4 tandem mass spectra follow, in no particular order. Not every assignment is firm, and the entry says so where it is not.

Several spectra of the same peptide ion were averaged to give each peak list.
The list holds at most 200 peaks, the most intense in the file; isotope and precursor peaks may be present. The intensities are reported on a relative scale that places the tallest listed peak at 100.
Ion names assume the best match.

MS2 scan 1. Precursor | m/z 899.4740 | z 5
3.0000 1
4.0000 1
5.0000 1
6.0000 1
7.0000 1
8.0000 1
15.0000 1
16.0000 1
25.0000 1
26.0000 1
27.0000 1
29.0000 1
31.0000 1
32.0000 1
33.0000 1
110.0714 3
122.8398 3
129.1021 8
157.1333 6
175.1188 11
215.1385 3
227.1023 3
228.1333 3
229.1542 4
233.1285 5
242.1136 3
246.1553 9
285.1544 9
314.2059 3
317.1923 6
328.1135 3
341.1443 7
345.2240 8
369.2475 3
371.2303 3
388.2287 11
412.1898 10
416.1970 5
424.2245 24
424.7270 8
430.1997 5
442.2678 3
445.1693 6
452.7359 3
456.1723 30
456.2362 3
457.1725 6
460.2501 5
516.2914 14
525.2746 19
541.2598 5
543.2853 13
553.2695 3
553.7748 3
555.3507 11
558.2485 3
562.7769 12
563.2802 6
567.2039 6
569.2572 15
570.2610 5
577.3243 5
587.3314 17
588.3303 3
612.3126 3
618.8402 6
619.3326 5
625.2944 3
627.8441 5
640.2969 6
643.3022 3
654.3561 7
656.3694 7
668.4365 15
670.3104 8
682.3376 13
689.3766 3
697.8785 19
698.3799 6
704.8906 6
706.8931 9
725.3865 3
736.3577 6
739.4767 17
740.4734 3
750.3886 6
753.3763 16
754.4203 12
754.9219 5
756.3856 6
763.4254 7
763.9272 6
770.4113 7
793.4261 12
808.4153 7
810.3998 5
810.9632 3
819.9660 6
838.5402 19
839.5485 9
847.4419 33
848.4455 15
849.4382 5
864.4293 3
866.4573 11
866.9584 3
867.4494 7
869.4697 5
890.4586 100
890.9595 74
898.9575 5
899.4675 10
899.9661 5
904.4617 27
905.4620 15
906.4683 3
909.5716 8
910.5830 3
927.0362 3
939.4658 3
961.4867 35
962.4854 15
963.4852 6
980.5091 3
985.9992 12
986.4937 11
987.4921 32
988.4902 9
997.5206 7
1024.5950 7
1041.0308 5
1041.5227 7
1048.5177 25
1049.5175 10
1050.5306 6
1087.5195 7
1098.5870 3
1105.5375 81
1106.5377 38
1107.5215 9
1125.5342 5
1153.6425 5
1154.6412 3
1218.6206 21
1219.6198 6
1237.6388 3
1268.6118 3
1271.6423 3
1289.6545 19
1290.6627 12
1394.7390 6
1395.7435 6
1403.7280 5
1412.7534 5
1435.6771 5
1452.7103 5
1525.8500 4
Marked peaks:
| m/z | ion |
|---|---|
| 175.1188 | y1 |
| 215.1385 | internal IT |
| 227.1023 | internal PE |
| 228.1333 | internal VQ |
| 246.1553 | y2 |
| 314.2059 | internal SLI |
| 317.1923 | y3 |
| 341.1443 | internal PEN |
| 369.2475 | internal ALLA |
| 371.2303 | b3 |
| 388.2287 | y4 |
| 424.2245 | y8^2 |
| 424.7270 | y8^2 M+1 |
| 442.2678 | b4 |
| 452.7359 | y9^2 |
| 456.1723 | internal PEND |
| 457.1725 | internal PEND M+1 |
| 516.2914 | y5 |
| 553.2695 | y12^2 |
| 553.7748 | y12^2 M+1 |
| 555.3507 | b5 |
| 569.2572 | internal PENDL |
| 570.2610 | internal PENDL M+1 |
| 577.3243 | b11^2 |
| 587.3314 | y6 |
| 588.3303 | y6 M+1 |
| 618.8402 | b12-H2O^2 |
| 619.3326 | b12-NH3^2 |
| 627.8441 | b12^2 |
| 654.3561 | b13-H2O^2 |
| 668.4365 | b6 |
| 682.3376 | internal PENDLI |
| 697.8785 | b14-H2O^2 |
| 698.3799 | b14-H2O^2 M+1 |
| 706.8931 | b14^2 |
| 739.4767 | b7 |
| 740.4734 | b7 M+1 |
| 750.3886 | y7 |
| 754.4203 | b15-H2O^2 |
| 754.9219 | b15-H2O^2 M+1 |
| 763.4254 | b15^2 |
| 763.9272 | b15^2 M+1 |
| 810.9632 | b16-H2O^2 |
| 819.9660 | b16^2 |
| 838.5402 | b8 |
| 839.5485 | b8 M+1 |
| 847.4419 | y8 |
| 848.4455 | y8 M+1 |
| 849.4382 | y8 M+2 |
| 864.4293 | y18-NH3^2 |
| 899.4675 | parent^5 |
| 904.4617 | y9 |
| 905.4620 | y9 M+1 |
| 906.4683 | y9 M+2 |
| 909.5716 | b9 |
| 910.5830 | b9 M+1 |
| 927.0362 | b18^2 |
| 961.4867 | y10 |
| 962.4854 | y10 M+1 |
| 963.4852 | y10 M+2 |
| 985.9992 | y20^2 |
| 986.4937 | y20^2 M+1 |
| 1024.5950 | b10 |
| 1041.0308 | y21-H2O^2 |
| 1041.5227 | y21-H2O^2 M+1 |
| 1048.5177 | y11 |
| 1049.5175 | y11 M+1 |
| 1050.5306 | y11 M+2 |
| 1087.5195 | y12-H2O |
| 1105.5375 | y12 |
| 1106.5377 | y12 M+1 |
| 1153.6425 | b11 |
| 1154.6412 | b11 M+1 |
| 1218.6206 | y13 |
| 1219.6198 | y13 M+1 |
| 1271.6423 | y14-H2O |
| 1289.6545 | y14 |
| 1290.6627 | y14 M+1 |
| 1394.7390 | b14-H2O |
| 1395.7435 | b14-NH3 |
| 1412.7534 | b14 |
| 1525.8500 | b15 |
Peptide call: KLEALLAVADETASLIITGN[+0.9840]GDVVQPENDLIAIGSGGPYAQAAAR
Estimated confidence: 95%
Other contenders: none
PTMs: deamidation on N20
Order taken from the database: K1-E3, A13-S14, I17-T18, G19-Q25, P26-I31

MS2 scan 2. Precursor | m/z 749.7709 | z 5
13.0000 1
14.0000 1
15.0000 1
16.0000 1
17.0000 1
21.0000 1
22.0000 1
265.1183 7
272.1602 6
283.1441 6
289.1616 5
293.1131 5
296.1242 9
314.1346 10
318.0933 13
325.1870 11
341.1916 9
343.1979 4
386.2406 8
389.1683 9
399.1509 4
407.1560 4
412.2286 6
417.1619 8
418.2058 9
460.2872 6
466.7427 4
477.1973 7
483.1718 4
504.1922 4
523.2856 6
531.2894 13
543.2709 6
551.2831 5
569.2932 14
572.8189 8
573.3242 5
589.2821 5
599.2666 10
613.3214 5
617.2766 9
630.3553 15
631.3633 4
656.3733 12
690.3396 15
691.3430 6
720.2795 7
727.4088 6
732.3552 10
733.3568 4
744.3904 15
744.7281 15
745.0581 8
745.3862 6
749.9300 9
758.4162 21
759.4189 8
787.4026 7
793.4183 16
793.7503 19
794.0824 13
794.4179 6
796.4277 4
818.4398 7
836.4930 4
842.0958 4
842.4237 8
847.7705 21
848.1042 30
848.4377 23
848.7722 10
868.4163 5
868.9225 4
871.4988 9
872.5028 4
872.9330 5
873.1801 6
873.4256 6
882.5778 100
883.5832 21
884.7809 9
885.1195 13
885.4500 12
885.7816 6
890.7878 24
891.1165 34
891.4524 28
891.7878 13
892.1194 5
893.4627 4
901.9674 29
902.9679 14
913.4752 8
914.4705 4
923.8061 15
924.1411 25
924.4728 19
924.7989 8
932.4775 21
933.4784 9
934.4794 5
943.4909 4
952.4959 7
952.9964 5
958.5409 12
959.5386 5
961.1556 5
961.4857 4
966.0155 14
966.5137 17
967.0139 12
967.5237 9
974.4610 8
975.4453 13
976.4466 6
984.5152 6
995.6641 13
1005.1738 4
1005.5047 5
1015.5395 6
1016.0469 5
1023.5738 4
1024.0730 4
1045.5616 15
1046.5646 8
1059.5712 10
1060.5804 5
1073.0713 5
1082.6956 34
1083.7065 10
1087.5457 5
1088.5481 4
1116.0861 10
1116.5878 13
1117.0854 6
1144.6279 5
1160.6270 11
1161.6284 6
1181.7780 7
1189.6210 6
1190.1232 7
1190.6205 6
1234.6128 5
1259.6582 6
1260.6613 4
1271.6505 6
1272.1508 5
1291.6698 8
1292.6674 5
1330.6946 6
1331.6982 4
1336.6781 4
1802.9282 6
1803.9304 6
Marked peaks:
| m/z | ion |
|---|---|
| 296.1242 | internal PSE-H2O |
| 314.1346 | internal PSE |
| 341.1916 | y3 |
| 343.1979 | internal N[+0.9840]VK |
| 407.1560 | internal YN[+0.9840]Q |
| 412.2286 | y4 |
| 466.7427 | y8^2 |
| 477.1973 | internal PSEY |
| 523.2856 | y9^2 |
| 543.2709 | y5 |
| 551.2831 | b6-H2O |
| 569.2932 | b6 |
| 572.8189 | y10^2 |
| 573.3242 | y10^2 M+1 |
| 690.3396 | y6 |
| 691.3430 | y6 M+1 |
| 720.2795 | internal PSEYN[+0.9840]Q |
| 732.3552 | b7 |
| 733.3568 | b7 M+1 |
| 818.4398 | y7 |
| 893.4627 | y16-NH3^2 |
| 901.9674 | y16^2 |
| 932.4775 | y8 |
| 933.4784 | y8 M+1 |
| 934.4794 | y8 M+2 |
| 966.0155 | y17^2 |
| 966.5137 | y17^2 M+1 |
| 967.0139 | y17^2 M+2 |
| 967.5237 | y17^2 M+3 |
| 975.4453 | b9 |
| 976.4466 | b9 M+1 |
| 1005.1738 | y26^3 |
| 1005.5047 | y26^3 M+1 |
| 1045.5616 | y9 |
| 1046.5646 | y9 M+1 |
| 1073.0713 | y19^2 |
| 1144.6279 | y10 |
| 1259.6582 | y11 |
| 1260.6613 | y11 M+1 |
| 1271.6505 | y22^2 |
| 1272.1508 | y22^2 M+1 |
| 1330.6946 | y12 |
| 1331.6982 | y12 M+1 |
| 1802.9282 | y16 |
| 1803.9304 | y16 M+1 |
Peptide call: LAAPSEYN[+0.9840]QVEYFSN[+0.9840]VKPDLFADVINKFMAHGK
Estimated confidence: 98%
Other contenders: none
PTMs: deamidation on N8 and deamidation on N15
Order taken from the database: L1-E6, N8-Q9, V10-E11, Y12-S14, N15-V16, P18-F21, H31-K33

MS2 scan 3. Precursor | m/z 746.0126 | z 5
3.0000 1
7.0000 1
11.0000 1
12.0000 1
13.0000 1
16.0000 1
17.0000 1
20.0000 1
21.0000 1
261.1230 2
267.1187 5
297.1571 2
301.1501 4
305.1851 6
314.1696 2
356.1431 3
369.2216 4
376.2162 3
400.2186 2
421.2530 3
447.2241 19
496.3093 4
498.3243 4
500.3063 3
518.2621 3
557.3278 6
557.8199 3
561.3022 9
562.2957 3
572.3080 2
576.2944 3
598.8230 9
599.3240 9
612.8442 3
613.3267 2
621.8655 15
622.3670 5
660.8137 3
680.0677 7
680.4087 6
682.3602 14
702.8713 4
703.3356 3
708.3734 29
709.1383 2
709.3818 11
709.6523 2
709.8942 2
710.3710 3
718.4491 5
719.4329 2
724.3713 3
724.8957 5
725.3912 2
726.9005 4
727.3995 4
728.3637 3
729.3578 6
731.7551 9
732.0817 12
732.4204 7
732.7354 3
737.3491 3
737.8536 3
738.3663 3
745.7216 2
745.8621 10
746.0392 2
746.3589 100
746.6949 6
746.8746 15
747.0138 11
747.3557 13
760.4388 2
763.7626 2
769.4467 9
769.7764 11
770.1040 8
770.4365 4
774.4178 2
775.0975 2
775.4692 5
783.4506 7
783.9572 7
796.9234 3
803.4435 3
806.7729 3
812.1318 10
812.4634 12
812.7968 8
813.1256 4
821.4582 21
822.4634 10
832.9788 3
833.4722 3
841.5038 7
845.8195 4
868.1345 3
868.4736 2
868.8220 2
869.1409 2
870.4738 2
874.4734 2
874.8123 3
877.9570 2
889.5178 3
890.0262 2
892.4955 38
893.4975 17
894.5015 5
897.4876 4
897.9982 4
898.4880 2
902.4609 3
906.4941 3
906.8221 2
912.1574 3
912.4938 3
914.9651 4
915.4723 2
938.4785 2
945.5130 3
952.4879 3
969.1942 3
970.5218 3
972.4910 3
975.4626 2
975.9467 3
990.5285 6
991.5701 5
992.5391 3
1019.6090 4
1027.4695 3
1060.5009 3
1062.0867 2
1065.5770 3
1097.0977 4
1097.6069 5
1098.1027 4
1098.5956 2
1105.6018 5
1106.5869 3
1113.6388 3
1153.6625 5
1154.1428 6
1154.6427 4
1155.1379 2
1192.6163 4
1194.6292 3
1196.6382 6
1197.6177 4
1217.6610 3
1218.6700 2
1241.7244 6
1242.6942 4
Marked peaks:
| m/z | ion |
|---|---|
| 301.1501 | internal AATG |
| 305.1851 | y3 |
| 376.2162 | y4 |
| 400.2186 | internal KEAA |
| 500.3063 | b9^2 |
| 557.3278 | b10^2 |
| 557.8199 | b10^2 M+1 |
| 561.3022 | y6 |
| 562.2957 | y6 M+1 |
| 612.8442 | b11-NH3^2 |
| 708.3734 | y7 |
| 709.3818 | y7 M+1 |
| 718.4491 | b6 |
| 726.9005 | b14^2 |
| 727.3995 | b14^2 M+1 |
| 731.7551 | b21^3 |
| 732.0817 | b21^3 M+1 |
| 732.4204 | b21^3 M+2 |
| 769.4467 | b22^3 |
| 769.7764 | b22^3 M+1 |
| 770.1040 | b22^3 M+2 |
| 770.4365 | b22^3 M+3 |
| 774.4178 | b15-H2O^2 |
| 783.4506 | b15^2 |
| 783.9572 | b15^2 M+1 |
| 803.4435 | y8-H2O |
| 812.1318 | b23^3 |
| 812.4634 | b23^3 M+1 |
| 812.7968 | b23^3 M+2 |
| 813.1256 | b23^3 M+3 |
| 821.4582 | y8 |
| 822.4634 | y8 M+1 |
| 832.9788 | b16^2 |
| 833.4722 | b16^2 M+1 |
| 874.4734 | y9-H2O |
| 892.4955 | y9 |
| 893.4975 | y9 M+1 |
| 894.5015 | y9 M+2 |
| 897.4876 | b17^2 |
| 897.9982 | b17^2 M+1 |
| 898.4880 | b17^2 M+2 |
| 945.5130 | b27^3 |
| 969.1942 | b28^3 |
| 991.5701 | y10 |
| 1097.0977 | b21^2 |
| 1097.6069 | b21^2 M+1 |
| 1098.1027 | b21^2 M+2 |
| 1098.5956 | b21^2 M+3 |
| 1106.5869 | y11 |
| 1113.6388 | b10 |
| 1153.6625 | b22^2 |
| 1194.6292 | y24^2 |
| 1217.6610 | b23^2 |
| 1241.7244 | b11 |
| 1242.6942 | parent^3 |
Peptide call: KHQKPVPALNQPGGIVEKEAAIQVSN[+0.9840]VAIFNAATGK
Estimated confidence: 85%
Other contenders: KHQKPVPALN[+0.9840]QPGGIVEKEAAIQVSNVAIFNAATGK (15%)
PTMs: deamidation on N26
Order taken from the database: K1-V6, P7-L9, K18-A21, V24-S25, N31-A32, T34-K36

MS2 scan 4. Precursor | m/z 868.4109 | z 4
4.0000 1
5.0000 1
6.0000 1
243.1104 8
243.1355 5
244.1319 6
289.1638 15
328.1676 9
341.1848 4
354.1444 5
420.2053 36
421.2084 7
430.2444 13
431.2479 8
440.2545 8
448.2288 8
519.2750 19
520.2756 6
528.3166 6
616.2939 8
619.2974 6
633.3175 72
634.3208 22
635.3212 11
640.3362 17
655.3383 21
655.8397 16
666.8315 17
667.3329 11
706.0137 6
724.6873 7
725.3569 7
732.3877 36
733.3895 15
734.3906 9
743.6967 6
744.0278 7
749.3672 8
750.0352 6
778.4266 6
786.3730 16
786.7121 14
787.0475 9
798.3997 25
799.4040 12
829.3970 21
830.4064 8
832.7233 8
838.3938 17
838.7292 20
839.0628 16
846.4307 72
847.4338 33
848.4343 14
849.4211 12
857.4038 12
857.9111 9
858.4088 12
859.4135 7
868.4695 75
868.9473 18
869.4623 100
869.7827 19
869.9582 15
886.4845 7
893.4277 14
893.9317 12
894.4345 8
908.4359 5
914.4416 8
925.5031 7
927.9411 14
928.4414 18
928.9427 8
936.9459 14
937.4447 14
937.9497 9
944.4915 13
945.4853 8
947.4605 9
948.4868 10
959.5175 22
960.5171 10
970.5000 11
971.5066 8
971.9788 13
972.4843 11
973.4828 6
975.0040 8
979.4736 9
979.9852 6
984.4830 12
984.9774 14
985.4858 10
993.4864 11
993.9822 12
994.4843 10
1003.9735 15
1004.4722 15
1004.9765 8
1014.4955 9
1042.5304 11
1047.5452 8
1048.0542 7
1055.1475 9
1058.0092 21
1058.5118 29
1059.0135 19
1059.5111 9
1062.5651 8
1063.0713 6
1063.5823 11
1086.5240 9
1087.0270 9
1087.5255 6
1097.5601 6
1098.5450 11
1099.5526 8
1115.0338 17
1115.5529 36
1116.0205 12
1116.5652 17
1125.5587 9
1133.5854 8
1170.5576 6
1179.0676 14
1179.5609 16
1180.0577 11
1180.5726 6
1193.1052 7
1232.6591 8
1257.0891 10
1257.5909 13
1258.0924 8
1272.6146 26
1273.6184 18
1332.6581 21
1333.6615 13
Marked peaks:
| m/z | ion |
|---|---|
| 243.1104 | internal GGQ |
| 289.1638 | y2 |
| 440.2545 | b4-NH3 |
| 528.3166 | b5 |
| 724.6873 | b20^3 |
| 743.6967 | b21^3 |
| 744.0278 | b21^3 M+1 |
| 749.3672 | y6 |
| 786.3730 | b22^3 |
| 786.7121 | b22^3 M+1 |
| 787.0475 | b22^3 M+2 |
| 893.4277 | b16^2 |
| 893.9317 | b16^2 M+1 |
| 894.4345 | b16^2 M+2 |
| 927.9411 | b17-H2O^2 |
| 928.4414 | b17-NH3^2 |
| 928.9427 | b17-NH3^2 M+1 |
| 936.9459 | b17^2 |
| 937.4447 | b17^2 M+1 |
| 937.9497 | b17^2 M+2 |
| 944.4915 | b9 |
| 945.4853 | b9 M+1 |
| 979.4736 | b27^3 |
| 984.4830 | b10-NH3 |
| 985.4858 | b10-NH3 M+1 |
| 993.4864 | b18^2 |
| 993.9822 | b18^2 M+1 |
| 994.4843 | b18^2 M+2 |
| 1058.0092 | b19^2 |
| 1058.5118 | b19^2 M+1 |
| 1059.0135 | b19^2 M+2 |
| 1059.5111 | b19^2 M+3 |
| 1086.5240 | b20^2 |
| 1087.0270 | b20^2 M+1 |
| 1087.5255 | b20^2 M+2 |
| 1115.0338 | b21^2 |
| 1115.5529 | b21^2 M+1 |
| 1170.5576 | b22-NH3^2 |
| 1179.0676 | b22^2 |
| 1179.5609 | b22^2 M+1 |
| 1180.0577 | b22^2 M+2 |
| 1180.5726 | b22^2 M+3 |
Peptide call: KTNLAGLMDGYFHHEASIEGGQHLN[+0.9840]VN[+0.9840]VM[+15.9949]NR
Estimated confidence: 65%
Other contenders: KTNLAGLMDGYFHHEASIEGGQHLN[+0.9840]VNVM[+15.9949]N[+0.9840]R (20%)

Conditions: Sample origin: Escherichia coli. Fragmentation: HCD.